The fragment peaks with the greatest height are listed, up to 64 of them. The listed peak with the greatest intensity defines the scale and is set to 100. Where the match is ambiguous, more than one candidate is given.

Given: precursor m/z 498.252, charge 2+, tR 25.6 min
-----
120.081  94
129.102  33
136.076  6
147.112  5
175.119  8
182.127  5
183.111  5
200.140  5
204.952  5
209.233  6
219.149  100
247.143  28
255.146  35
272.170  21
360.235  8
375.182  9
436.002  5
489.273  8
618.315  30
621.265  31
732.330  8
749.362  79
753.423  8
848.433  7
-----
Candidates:
1. FVMEEGRK (99%)
Chemical formula: C43H70N12O13S | Calculated monoisotopic mass: 994.4906 Da | Backbone bonds with an ion: 6 of 7 | Protein: Fructose-1,6-bisphosphatase 1 (FBP1, P09467) | Residues: 17-24 | Taxon: Homo sapiens | Precursor neutral mass: 994.489 Da | Order not fixed by the main ion series: G6-R7
Fragment annotation: 120.081 [immonium F], 129.102 [y1-H2O], 147.112 [y1], 219.149 [a2], 247.143 [b2], 360.235 [y3], 375.182 [y6^2+], 489.273 [y4], 618.315 [y5], 732.330 [y6-NH3], 749.362 [y6], 848.433 [y7]

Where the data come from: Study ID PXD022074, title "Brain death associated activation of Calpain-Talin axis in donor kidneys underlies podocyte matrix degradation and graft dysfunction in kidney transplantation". The origin of the sample is Homo sapiens. Conditions of this sample: run type: fraction series; material: kidney cortex biopsy, pooled; fraction: gel slice 03. Digestion protease: trypsin. Mass spectrometer: Q Exactive HF.